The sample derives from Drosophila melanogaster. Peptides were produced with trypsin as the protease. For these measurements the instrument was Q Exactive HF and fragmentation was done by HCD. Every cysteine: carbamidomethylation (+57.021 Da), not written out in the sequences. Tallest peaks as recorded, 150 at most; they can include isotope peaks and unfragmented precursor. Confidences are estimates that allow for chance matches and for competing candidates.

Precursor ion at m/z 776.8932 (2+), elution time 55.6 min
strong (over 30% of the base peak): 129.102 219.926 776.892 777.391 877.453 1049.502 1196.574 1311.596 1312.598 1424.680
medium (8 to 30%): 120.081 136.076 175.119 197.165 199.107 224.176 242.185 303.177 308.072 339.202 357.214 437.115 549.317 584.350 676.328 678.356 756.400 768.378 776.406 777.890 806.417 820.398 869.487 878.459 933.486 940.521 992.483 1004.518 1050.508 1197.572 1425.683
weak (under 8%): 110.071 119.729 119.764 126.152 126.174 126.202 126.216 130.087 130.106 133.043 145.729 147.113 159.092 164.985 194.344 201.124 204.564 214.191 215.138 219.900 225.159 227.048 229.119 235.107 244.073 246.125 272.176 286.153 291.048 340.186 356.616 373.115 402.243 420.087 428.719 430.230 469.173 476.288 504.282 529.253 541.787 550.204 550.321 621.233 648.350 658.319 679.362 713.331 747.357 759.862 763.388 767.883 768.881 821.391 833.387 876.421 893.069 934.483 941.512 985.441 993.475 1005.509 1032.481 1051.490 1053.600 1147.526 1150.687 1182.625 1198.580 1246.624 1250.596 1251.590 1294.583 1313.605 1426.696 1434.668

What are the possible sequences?
KLDFGDAQEFVQR
Reliability: 99%

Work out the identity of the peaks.
imm. F 120.081; y1 175.119; int. LD-CO 201.124; a2 214.191; b2-H2O 224.176; b2-NH3 225.159; int. LD 229.119; b2 242.185; y2-NH3 286.153; y2 303.177; b3-H2O 339.202; b3-NH3 340.186; b3 357.214; y3 402.243; y7-H2O++ 430.230; a4 476.288; b4 504.282; y4 549.317; y4 13C 550.321; b6-H2O 658.319; b6 676.328; y5 678.356; y5 13C 679.362; precursor-H2O++ 767.883; precursor-NH3++ 768.378; precursor-NH3++ 13C 768.881; precursor++ 776.892; precursor++ 13C 777.391; precursor++ 13C2 777.890; y6 806.417; y7 877.453; y7 13C 878.459; y8 992.483; y9-NH3 1032.481; y9 1049.502; y9 13C 1050.508; y10 1196.574; y10 13C 1197.572; y10 13C2 1198.580; b11 1250.596; b11 13C 1251.590; y11-NH3 1294.583; y11 1311.596; y11 13C 1312.598; y11 13C2 1313.605; y12 1424.680; y12 13C 1425.683; y12 13C2 1426.696

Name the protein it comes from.
Reticulon-like protein (Rtnl1, E1JHT6), residues 60 to 72.

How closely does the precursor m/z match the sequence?
That is an error of +2.4 ppm, since the calculated m/z is 776.8914.

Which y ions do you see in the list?
y1, y2, y3, y4, y5, y6, y7, y8, y9, y10, y11 and y12.